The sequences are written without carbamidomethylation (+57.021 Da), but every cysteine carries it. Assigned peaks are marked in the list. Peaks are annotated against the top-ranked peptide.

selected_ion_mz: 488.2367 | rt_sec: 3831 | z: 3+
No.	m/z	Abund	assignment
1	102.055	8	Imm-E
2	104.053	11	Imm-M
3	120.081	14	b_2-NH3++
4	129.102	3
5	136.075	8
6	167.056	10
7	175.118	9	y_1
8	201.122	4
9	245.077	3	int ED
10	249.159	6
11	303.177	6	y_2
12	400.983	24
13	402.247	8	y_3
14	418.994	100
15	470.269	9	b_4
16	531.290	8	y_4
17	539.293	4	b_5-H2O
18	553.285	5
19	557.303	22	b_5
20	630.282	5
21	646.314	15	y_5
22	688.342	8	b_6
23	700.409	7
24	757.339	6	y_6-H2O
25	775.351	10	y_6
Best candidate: RVVDSMEDEVQR, 0.99
Mods: none; Intensity explained: 45%; Bond coverage: 8 of 11; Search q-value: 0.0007; Measured neutral mass: 1461.688 Da

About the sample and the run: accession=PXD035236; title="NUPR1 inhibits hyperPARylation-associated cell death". The sample was prepared from Homo sapiens. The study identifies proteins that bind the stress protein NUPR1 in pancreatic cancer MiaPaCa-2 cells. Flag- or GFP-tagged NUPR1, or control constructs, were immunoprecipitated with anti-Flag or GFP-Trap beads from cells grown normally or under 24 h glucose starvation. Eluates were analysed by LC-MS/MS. Recorded for this sample: strain: MiaPaCa-2; material: cell lysate immunoprecipitate; treatment: glucose starvation; time: 24 h; extract: anti-GFP immunoprecipitation (GFP-Trap). Protease for the digest: trypsin. Instrument: Q Exactive Plus, HCD.